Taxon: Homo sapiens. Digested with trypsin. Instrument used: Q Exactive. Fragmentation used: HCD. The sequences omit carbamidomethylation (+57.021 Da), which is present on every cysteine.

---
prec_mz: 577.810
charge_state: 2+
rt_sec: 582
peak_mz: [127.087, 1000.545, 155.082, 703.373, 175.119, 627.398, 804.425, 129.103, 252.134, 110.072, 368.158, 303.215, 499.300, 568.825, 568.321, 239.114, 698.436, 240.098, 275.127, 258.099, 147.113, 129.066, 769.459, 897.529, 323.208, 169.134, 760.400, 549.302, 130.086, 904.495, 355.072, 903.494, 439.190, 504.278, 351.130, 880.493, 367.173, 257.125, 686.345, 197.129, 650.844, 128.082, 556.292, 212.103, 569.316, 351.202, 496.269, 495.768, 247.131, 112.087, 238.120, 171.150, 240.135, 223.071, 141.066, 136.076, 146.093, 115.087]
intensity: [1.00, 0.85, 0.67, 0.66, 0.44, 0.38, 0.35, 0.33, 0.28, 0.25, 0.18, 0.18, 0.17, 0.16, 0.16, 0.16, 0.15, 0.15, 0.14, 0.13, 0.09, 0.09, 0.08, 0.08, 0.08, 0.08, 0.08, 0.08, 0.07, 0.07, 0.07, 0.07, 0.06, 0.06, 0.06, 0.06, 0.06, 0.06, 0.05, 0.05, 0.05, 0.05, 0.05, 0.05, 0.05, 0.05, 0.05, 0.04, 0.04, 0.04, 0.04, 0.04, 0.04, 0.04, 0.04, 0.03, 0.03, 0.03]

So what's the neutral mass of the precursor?
The neutral mass is 1153.605 Da, from (m/z − 1.00728) × 2.

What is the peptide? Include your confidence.
1) GPPVTPSSEKR (confidence 99%)

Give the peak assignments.
127.087 a2; 1000.545 y9; 155.082 b2; 703.373 y6; 175.119 y1; 804.425 y7; 252.134 b3; 303.215 y2; 323.208 a4; 169.134 int. PV-CO; 549.302 b6; 904.495 y8 M+1; 903.494 y8; 686.345 y6-NH3; 197.129 int. PV; 351.202 b4; 112.087 R-NH3 immonium

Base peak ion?
m/z 127.087 = a2; the first 2 residues (GP), charge 1+, minus CO.

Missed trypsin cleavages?
It contains 1, located after K10.